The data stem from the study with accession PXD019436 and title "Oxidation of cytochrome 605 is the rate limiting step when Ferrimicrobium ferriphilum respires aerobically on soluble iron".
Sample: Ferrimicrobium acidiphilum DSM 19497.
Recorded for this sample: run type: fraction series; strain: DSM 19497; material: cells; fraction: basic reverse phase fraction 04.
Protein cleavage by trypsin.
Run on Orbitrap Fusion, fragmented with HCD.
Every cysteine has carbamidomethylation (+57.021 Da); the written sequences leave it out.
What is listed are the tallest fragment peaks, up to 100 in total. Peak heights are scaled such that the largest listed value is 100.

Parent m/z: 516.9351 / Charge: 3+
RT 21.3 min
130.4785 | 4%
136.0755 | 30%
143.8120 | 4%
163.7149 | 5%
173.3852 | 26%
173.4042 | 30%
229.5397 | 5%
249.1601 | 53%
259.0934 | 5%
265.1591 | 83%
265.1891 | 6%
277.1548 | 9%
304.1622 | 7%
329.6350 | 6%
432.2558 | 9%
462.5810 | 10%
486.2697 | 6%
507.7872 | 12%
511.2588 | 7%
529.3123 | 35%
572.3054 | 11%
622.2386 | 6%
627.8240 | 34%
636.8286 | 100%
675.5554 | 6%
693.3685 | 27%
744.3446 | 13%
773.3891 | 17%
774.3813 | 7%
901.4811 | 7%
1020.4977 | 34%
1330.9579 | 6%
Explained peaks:
  136.08 immonium Y
  249.16 a_2
  259.09 internal EE
  265.16 y_4^2+
  277.15 b_2
  304.16 y_2
  432.26 y_3
  462.58 y_11^3+
  507.79 y_8^2+
  511.26 precursor-17^3+
  529.31 y_4
  572.31 y_9^2+
  627.82 y_10-18^2+
  636.83 y_10^2+
  693.37 y_11^2+
  773.39 y_6
  901.48 y_7
  1020.50 b_8
Candidate: YIEELKEDPKER
P(correct): 0.99
Intensity explained: 79%; Bonds covered: 9 of 11; Protein match: Anthranilate synthase component 1 (trpE, A0A0D8FUL2); Neutral mass: 1547.783 Da